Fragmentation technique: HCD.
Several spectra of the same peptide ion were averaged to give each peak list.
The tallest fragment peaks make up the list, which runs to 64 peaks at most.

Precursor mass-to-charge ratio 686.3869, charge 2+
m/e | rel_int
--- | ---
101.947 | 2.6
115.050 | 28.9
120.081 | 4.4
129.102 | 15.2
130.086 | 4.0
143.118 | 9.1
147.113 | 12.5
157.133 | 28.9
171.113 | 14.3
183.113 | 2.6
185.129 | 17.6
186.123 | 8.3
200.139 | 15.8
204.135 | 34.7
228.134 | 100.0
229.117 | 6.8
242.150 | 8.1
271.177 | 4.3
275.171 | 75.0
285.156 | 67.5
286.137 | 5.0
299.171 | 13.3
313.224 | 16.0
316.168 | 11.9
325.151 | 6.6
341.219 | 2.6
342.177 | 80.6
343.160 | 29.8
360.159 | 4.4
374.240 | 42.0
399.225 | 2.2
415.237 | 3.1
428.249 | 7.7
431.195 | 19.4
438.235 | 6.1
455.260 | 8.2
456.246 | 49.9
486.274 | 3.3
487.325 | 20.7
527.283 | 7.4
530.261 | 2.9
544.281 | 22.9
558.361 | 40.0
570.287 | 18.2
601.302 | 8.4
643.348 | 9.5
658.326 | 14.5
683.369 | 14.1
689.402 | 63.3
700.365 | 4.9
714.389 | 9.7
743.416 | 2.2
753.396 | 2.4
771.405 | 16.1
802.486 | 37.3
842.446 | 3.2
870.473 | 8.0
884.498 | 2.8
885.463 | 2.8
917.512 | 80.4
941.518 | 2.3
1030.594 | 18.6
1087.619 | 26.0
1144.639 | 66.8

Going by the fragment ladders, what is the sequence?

The precursor ion (m/z 686.3869, charge 2+) has a neutral mass of 1370.759 Da.

The y ladder begins at 19.018 (water plus a proton) and is read from the C-terminus:
y1 147.113: +128.095 = K
y2 204.135: +57.022 = G
y3 275.171: +71.036 = A
y4 374.240: +99.069 = V
y5 487.325: +113.085 = L/I
y6 558.361: +71.036 = A
y7 689.402: +131.041 = M
y8 802.486: +113.084 = L/I
y9 917.512: +115.026 = D
y10 1030.594: +113.082 = L/I
y11 1087.619: +57.025 = G
y12 1144.639: +57.020 = G
What remains between the final y ion and the whole peptide (MH+)? 227.13 = possibly A + R, or L/I + N, or Q + V (order not shown)

b ladder, read from the N-terminal end, beginning with a proton (1.007):
b? 115.050: +114.043 = a mass that would fit N, or G + G
b? 228.134: +113.084 = L/I
b? 285.156: +57.022 = G
b? 342.177: +57.021 = G
b? 455.260: +113.083 = L/I
b? 570.287: +115.027 = D
b? 683.369: +113.082 = L/I

Partial sequence: [gap 114.043]LGGLDLMALVAGK. L is written for L/I.

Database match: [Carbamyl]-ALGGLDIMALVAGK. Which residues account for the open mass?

Gap 114.043 -> [Carbamyl]-A (114.043)
The peptide's calculated mass is 1370.759 Da.

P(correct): 99%
Labelled peaks: 115.050 [b1] | 129.102 [y1-H2O] | 130.086 [y1-NH3] | 143.118 [internal LG-CO] | 147.113 [y1] | 157.133 [internal AL-CO] | 171.113 [internal LG] | 185.129 [internal AL] | 186.123 [y2-H2O] | 200.139 [a2] | 204.135 [y2] | 228.134 [b2] | 229.117 [internal LD] | 275.171 [y3] | 285.156 [b3] | 286.137 [internal GLD] | 316.168 [internal IMA] | 341.219 [internal LGGL] | 342.177 [b4] | 343.160 [internal GGLD] | 360.159 [internal DIM] | 374.240 [y4] | 399.225 [internal GLDI] | 415.237 [internal MALV] | 431.195 [internal DIMA] | 455.260 [b5] | 487.325 [y5] | 558.361 [y6] | 570.287 [b6] | 683.369 [b7] | 689.402 [y7] | 802.486 [y8] | 917.512 [y9] | 1030.594 [y10] | 1087.619 [y11] | 1144.639 [y12]